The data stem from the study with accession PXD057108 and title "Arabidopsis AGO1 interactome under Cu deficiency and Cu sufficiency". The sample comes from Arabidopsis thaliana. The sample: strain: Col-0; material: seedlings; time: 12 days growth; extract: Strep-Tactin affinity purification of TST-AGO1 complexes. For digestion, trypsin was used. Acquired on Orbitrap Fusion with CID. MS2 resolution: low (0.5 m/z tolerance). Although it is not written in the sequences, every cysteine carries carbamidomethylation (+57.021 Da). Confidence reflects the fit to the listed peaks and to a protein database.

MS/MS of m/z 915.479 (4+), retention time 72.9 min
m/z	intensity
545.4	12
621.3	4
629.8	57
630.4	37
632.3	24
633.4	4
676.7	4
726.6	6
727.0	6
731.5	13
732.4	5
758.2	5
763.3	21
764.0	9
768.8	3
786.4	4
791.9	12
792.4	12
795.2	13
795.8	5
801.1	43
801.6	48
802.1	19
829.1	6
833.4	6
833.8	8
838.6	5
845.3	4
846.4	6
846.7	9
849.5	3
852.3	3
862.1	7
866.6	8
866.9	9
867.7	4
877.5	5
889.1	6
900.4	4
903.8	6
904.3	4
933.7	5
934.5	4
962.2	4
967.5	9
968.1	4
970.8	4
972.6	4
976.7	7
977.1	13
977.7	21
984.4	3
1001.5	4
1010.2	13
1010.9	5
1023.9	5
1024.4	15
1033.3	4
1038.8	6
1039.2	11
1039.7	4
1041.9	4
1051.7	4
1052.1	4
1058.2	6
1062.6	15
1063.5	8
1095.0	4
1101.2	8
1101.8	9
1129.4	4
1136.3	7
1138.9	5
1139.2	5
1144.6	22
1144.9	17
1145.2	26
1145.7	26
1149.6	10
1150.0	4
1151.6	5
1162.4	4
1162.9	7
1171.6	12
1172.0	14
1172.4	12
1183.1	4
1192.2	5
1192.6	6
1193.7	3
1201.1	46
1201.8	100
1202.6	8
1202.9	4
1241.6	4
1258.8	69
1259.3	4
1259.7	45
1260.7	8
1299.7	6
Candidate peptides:
  EKDIVKEGQVLCYIEQLGGQIPVESDVSGEIVK (0.99)
Mods: only the fixed ones; Chemical formula: C160H264N40O55S; Monoisotopic mass: 3657.8811 Da; Explained intensity: 31%; Bonds covered: 9 of 32; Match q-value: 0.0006; Precursor neutral mass: 3657.887 Da
Interpreted peaks:
  545.4 y5
  629.8 y12^2
  632.3 y6
  633.4 y6 13C
  731.5 y7
  732.4 y7 13C
  801.1 b21^3
  833.8 b22^3
  846.4 y8
  967.5 b16^2
  1010.2 b27^3
  1039.2 b28^3
  1062.6 y10
  1063.5 y10 13C
  1144.9 b20^2
  1201.1 b21^2
  1258.8 y12